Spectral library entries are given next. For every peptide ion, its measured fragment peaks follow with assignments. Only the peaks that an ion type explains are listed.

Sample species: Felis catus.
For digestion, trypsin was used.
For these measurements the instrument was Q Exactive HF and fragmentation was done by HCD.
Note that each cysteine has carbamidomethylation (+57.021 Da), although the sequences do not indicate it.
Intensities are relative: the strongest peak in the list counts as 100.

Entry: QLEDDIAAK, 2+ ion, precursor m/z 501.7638
[84.05]=14 = immonium E-H2O
[84.08]=19 = immonium K-NH3
[86.10]=100 = immonium L/I
[101.07]=12 = a1
[102.06]=20 = immonium E
[129.10]=24 = y1-H2O
[130.09]=12 = y1-NH3
[147.11]=19 = y1
[200.14]=2 = y2-H2O
[201.12]=5 = y2-NH3
[214.16]=8 = a2
[218.15]=9 = y2
[224.14]=3 = b2-H2O
[225.12]=3 = b2-NH3
[242.15]=4 = b2
[289.19]=11 = y3
[402.27]=3 = y4
[517.30]=2 = y5
[583.24]=7 = b5-H2O
[632.33]=3 = y6
[696.32]=3 = b6-H2O
[761.37]=5 = y7
[767.35]=2 = b7-H2O
Chance of being right: 99%